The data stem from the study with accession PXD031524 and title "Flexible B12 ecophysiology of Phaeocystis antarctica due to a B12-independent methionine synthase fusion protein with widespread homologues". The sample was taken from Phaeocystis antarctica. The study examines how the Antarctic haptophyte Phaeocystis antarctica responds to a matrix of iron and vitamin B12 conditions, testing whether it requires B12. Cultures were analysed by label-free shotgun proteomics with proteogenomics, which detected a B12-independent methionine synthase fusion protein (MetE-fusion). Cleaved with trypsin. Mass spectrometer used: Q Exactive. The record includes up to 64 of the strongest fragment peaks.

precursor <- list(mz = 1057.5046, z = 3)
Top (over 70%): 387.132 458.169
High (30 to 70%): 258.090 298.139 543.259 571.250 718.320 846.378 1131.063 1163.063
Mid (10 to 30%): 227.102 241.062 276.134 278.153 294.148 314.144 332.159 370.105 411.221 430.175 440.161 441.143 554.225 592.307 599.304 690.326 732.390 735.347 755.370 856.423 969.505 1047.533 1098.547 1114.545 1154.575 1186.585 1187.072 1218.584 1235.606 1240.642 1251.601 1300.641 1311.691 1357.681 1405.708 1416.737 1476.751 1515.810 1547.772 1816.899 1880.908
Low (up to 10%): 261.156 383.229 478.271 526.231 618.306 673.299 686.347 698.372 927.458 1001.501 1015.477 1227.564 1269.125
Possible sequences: {"C[Carbamidomethyl]PEALFQPSFLGM[Oxidation]EAAGIHELTYNSIMK": 0.99}
Molecular formula: C141H216N34O43S3
Theoretical neutral mass: 3169.4923 Da
Mass error: -0.1 ppm
Matched intensity: 69%
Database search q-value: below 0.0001
From protein: Actin (PANT1444_LOCUS18605, A0A6T7U5C1)
Position in protein: 258-285
Taxon: Phaeocystis antarctica
Order not shown by the fragments: C1-P2, S9-E14, G17-I18, S25-I26, M27-K28
Annotation: [(227.102, "internal PE"), (258.090, "b2"), (276.134, "internal FQ"), (278.153, "y2"), (298.139, "internal PEA"), (332.159, "internal PSF"), (387.132, "b3"), (411.221, "internal PEAL"), (430.175, "a4"), (440.161, "b4-H2O"), (458.169, "b4"), (478.271, "y4"), (543.259, "a5"), (571.250, "b5"), (592.307, "y5"), (618.306, "y10++"), (686.347, "internal PEALFQ"), (690.326, "a6"), (718.320, "b6"), (755.370, "y6"), (846.378, "b7"), (856.423, "y7"), (969.505, "y8"), (1098.547, "y9"), (1114.545, "y20++"), (1131.063, "y21-CH4SO++"), (1163.063, "y21++"), (1218.584, "y10-NH3"), (1235.606, "y10"), (1405.708, "y12"), (1476.751, "y13"), (1547.772, "y14")]